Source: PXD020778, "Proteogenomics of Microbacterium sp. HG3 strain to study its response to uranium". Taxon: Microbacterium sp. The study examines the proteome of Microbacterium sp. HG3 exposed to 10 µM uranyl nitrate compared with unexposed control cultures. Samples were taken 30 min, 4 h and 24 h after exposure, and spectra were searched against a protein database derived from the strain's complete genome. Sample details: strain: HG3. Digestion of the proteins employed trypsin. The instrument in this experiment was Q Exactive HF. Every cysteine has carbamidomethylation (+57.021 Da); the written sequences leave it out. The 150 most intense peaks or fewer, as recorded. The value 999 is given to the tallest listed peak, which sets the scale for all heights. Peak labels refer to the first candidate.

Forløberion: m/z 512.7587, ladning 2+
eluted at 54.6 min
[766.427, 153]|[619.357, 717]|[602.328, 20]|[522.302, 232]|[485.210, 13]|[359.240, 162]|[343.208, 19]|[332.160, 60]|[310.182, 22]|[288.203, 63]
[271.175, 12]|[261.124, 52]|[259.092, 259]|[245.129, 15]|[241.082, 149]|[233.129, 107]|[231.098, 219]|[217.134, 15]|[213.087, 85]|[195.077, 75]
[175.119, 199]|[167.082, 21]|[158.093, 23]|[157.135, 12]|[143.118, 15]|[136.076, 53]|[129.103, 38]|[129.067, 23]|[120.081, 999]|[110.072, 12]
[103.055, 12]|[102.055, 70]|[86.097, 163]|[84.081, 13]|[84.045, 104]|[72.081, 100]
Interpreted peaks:
84.045  Imm-E-H2O
86.097  Imm-L/I
102.055  a1
120.081  Imm-F
136.076  Imm-Y
158.093  y1-NH3
175.119  y1
217.134  internal FP-CO
231.098  a2
233.129  internal PY-CO
241.082  b2-H2O
245.129  internal FP
259.092  b2
261.124  internal PY
271.175  y2-NH3
288.203  y2
310.182  y5++
332.160  internal PYA
359.240  y3
522.302  y4
602.328  y5-NH3
619.357  y5
766.427  y6
Best candidate: EEFPYAIR - near certain, 99%
Modifications: none; Formula: C48H69N11O14; Calculated monoisotopic mass: 1023.5025 Da; Precursor mass error: +0.3 ppm; Matched intensity: 90%; Cleavages seen: 6 of 7; Precursor neutral mass: 1023.503 Da; Order not shown by the fragments: none